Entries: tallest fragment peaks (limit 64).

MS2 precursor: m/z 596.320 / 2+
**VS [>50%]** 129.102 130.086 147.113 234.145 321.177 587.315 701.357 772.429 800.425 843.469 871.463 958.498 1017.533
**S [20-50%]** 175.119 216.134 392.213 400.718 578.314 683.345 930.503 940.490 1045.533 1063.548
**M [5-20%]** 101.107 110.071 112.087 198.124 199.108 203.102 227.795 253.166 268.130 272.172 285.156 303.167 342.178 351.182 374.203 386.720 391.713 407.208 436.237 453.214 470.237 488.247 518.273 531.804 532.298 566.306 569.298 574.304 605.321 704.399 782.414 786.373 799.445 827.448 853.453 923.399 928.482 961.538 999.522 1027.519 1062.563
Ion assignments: 147.113 -> y1, 234.145 -> y2, 321.177 -> y3, 392.213 -> y4, 605.321 -> y6, 303.167 -> y6++, 704.399 -> y7, 961.538 -> y9, 531.804 -> y10++, 488.247 -> b4, 587.315 -> b5, 701.357 -> b6, 351.182 -> b6++, 800.425 -> b7, 400.718 -> b7++, 871.463 -> b8, 436.237 -> b8++, 958.498 -> b9, 1045.533 -> b10, 129.102 -> y1-H2O, 130.086 -> y1-NH3, 216.134 -> y2-H2O, 374.203 -> y4-H2O, 843.469 -> y8-NH3, 470.237 -> b4-H2O, 569.298 -> b5-H2O, 285.156 -> b5-H2O++, 683.345 -> b6-H2O, 342.178 -> b6-H2O++, 782.414 -> b7-H2O, 391.713 -> b7-H2O++, 853.453 -> b8-H2O, 940.490 -> b9-H2O, 1027.519 -> b10-H2O, 203.102 -> a2, 772.429 -> a7, 930.503 -> a9, 1017.533 -> a10, 101.107 -> Imm-K, 112.087 -> Imm-R-NH3
ID: ETTRVNVASSK, almost certain
Formula: C48H86N16O19
Calculated mass: 1190.6255 Da
Intensity explained: 84%
Protein: Titin (Ttn, A2ASS6)
Taxon: Mus musculus
Neutral mass: 1190.625 Da
Order not fixed by the main ion series: T3-R4

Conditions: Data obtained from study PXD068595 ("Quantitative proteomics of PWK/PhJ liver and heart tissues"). The sample comes from Mus musculus. Experimental condition: strain: PWK/PhJ; material: heart. Digestion was done with trypsin. Instrument: Orbitrap Exploris 480 (fragmentation by HCD).